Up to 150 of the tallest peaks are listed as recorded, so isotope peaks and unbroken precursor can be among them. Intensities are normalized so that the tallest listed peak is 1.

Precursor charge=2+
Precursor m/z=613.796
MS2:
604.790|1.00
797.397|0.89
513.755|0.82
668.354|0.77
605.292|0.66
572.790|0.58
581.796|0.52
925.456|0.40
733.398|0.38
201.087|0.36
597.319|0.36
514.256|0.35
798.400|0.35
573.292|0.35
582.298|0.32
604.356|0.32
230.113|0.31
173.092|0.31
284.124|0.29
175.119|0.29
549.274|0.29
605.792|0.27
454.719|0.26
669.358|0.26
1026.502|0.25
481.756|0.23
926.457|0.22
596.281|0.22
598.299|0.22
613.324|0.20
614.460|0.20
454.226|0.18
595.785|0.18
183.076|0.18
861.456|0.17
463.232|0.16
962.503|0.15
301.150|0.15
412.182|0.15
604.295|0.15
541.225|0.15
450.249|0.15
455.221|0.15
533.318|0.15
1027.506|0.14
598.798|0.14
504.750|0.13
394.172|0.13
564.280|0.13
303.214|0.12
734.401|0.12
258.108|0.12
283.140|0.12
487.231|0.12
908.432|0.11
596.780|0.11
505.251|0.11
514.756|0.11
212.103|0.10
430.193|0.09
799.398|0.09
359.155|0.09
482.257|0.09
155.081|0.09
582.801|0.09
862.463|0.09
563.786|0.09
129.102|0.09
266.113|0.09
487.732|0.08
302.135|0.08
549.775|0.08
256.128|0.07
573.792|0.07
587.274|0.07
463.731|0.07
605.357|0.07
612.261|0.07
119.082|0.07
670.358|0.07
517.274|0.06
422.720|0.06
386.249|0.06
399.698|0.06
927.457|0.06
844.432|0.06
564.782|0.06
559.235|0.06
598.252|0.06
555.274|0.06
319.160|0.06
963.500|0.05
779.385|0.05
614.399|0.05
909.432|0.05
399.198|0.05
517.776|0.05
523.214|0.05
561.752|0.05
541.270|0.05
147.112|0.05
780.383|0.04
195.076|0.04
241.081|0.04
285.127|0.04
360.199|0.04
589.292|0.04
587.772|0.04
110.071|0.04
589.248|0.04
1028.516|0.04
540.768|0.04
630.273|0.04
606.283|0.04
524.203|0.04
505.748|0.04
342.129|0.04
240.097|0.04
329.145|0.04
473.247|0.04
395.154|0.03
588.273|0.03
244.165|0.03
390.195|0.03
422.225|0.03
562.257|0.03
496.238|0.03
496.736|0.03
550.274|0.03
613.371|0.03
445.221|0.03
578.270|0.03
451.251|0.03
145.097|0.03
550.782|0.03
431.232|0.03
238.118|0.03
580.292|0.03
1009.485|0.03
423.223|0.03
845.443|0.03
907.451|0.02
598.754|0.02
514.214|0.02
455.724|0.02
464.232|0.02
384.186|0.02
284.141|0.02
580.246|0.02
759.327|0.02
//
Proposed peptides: {"EATQEAFM(ox)KR": "very strong"}
Modifications: oxidation on M8 | Formula: C51H83N15O18S | Theoretical neutral mass: 1225.5761 Da | Protein: Fructose-bisphosphate aldolase B (ALDOB, P05062) | Residues: 322-331 | Species: Homo sapiens | Observed mass: 1225.577 Da
Peak annotations:
a2 173.092
y1 175.119
b2-H2O 183.076
b2 201.087
int(TQ-H2O) 212.103
int(TQ) 230.113
int(QE-H2O) 240.097
int(QE) 258.108
int(ATQ-H2O) 283.140
b3-H2O 284.124
int(ATQ-H2O) isotope 284.141
b3-H2O isotope 285.127
int(ATQ) 301.150
b3 302.135
y2 303.214
int(QEA) 329.145
int(TQE) 359.155
y3-CH4SO 386.249
y6-H2O(2+) 390.195
y6(2+) 399.198
b4-H2O 412.182
b4 430.193
y7-CH4SO(2+) 431.232
y3 450.249
y3 isotope 451.251
y7-H2O(2+) 454.226
y7-NH3(2+) 454.719
y7-NH3(2+) isotope 455.221
y7-NH3(2+) 2nd isotope 455.724
y7(2+) 463.232
y7(2+) isotope 463.731
y7(2+) 2nd isotope 464.232
y8-CH4SO(2+) 481.756
y8-CH4SO(2+) isotope 482.257
y8-H2O(2+) 504.750
y8-H2O(2+) isotope 505.251
y8-H2O(2+) 2nd isotope 505.748
y8(2+) 513.755
y8(2+) isotope 514.256
y8(2+) 2nd isotope 514.756
y9-CH4SO(2+) 517.274
y9-CH4SO(2+) isotope 517.776
y4-CH4SO 533.318
b5-H2O 541.225
y9(2+) 549.274
y9(2+) isotope 549.775
y9(2+) 2nd isotope 550.274
b5 559.235
y4-NH3 580.292
parent-CH4SO(2+) 581.796
parent-CH4SO(2+) isotope 582.298
parent-CH4SO(2+) 2nd isotope 582.801
y4 597.319
y5-CH4SO 604.356
parent-H2O(2+) 604.790
parent-H2O(2+) isotope 605.292
y5-CH4SO isotope 605.357
parent-H2O(2+) 2nd isotope 605.792
b6 630.273
y5 668.354
y5 isotope 669.358
y5 2nd isotope 670.358
y6-CH4SO 733.398
y6-CH4SO isotope 734.401
b7-H2O 759.327
y6-H2O 779.385
y6-H2O isotope 780.383
y6 797.397
y6 isotope 798.400
y6 2nd isotope 799.398
y7-CH4SO 861.456
y7-CH4SO isotope 862.463
y7-H2O 907.451
y7-NH3 908.432
y7-NH3 isotope 909.432
y7 925.456
y7 isotope 926.457
y7 2nd isotope 927.457
y8-CH4SO 962.503
y8-CH4SO isotope 963.500
y8-NH3 1009.485
y8 1026.502
y8 isotope 1027.506
y8 2nd isotope 1028.516

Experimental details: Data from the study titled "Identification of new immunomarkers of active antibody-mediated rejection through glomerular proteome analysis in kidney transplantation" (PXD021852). Material from Homo sapiens was analysed. Sample conditions: material: laser-microdissected glomeruli from FFPE kidney allograft biopsy. Proteins were digested with trypsin. Tandem mass spectra were obtained on Orbitrap Fusion Lumos.